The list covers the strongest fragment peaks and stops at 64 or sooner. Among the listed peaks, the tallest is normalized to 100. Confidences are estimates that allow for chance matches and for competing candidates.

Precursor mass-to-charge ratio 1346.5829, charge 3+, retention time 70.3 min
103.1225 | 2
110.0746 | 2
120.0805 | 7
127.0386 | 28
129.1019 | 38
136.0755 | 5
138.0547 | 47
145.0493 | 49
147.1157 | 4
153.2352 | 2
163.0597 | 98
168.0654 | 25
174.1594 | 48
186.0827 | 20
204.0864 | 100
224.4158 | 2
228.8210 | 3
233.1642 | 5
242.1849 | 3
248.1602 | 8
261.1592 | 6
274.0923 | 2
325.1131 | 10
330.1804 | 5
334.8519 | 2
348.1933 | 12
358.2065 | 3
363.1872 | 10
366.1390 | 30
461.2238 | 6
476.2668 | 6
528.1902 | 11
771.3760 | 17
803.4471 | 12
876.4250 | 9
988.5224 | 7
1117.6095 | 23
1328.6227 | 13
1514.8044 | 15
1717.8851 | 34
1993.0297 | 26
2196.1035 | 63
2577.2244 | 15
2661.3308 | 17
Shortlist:
- FISMPSNVSNIVDLLDTK carrying about 2044 Da of N-glycan of unsettled composition, taking the precursor as the M+1 isotope peak - good
Ions assigned: imm. F (120.0805); y1-18 (129.1019); oxonium HexNAc fragment (138.0547); y1 (147.1157); oxonium HexNAc-2H2O (168.0654); oxonium HexNAc (204.0864); a2 (233.1642); y2 (248.1602); b2 (261.1592); oxonium NeuAc-H2O (274.0923); b3-18 (330.1804); b3 (348.1933); y3 (363.1872); oxonium HexHexNAc (366.1390); b4-18 (461.2238); y4 (476.2668); oxonium Hex2HexNAc (528.1902); y7 (803.4471); b8 (876.4250); y10 (1117.6095); y14 (1514.8044); Y0 (1993.0297); Y1 (2196.1035)

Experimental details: Proteins were cut into peptides with trypsin.